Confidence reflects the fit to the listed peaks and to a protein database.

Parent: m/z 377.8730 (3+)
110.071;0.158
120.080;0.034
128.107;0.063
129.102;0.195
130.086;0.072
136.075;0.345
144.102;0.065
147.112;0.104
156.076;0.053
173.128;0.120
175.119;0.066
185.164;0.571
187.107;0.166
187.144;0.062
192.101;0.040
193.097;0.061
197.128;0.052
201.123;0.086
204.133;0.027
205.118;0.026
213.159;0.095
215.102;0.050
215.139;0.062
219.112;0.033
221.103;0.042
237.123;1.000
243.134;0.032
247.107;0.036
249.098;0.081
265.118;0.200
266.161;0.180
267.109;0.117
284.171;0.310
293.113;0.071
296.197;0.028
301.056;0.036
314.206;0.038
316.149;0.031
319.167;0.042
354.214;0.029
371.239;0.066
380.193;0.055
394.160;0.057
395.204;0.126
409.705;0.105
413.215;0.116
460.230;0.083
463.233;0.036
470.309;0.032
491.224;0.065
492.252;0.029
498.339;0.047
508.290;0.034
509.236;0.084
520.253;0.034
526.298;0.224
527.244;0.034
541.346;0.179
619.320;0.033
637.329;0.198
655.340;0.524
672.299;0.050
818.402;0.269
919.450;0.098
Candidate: LVTYEIEHK
Reliability: 99%
Elemental formula: C52H82N12O16; Mass error: -0.0 ppm; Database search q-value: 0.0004; Neutral mass: 1130.597 Da; Stretches of unproven order: L1-V2
Fragment ions: 110.071: Imm-H; 129.102: y1-H2O; 130.086: y1-NH3; 136.075: Imm-Y; 147.112: y1; 173.128: internal VT-CO; 185.164: a2; 201.123: internal VT; 213.159: b2; 215.139: internal EI-CO; 237.123: internal TY-CO; 243.134: internal EI; 247.107: internal TY-H2O; 249.098: internal EH-H2O; 265.118: internal TY; 266.161: y2-H2O; 267.109: internal EH; 284.171: y2; 293.113: internal YE; 296.197: b3-H2O; 314.206: b3; 319.167: y5-H2O(2+); 380.193: internal IEH; 394.160: internal TYE; 395.204: y3-H2O; 409.705: y6(2+); 413.215: y3; 460.230: y7(2+); 508.290: y4-H2O; 509.236: internal EIEH; 526.298: y4; 637.329: y5-H2O; 655.340: y5; 818.402: y6; 919.450: y7

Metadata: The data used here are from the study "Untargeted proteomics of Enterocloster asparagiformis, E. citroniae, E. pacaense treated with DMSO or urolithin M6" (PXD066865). Experimental condition: material: cell lysate; treatment: vehicle (DMSO); time: 4 h. The protease here was trypsin. Source instrument: Orbitrap Fusion.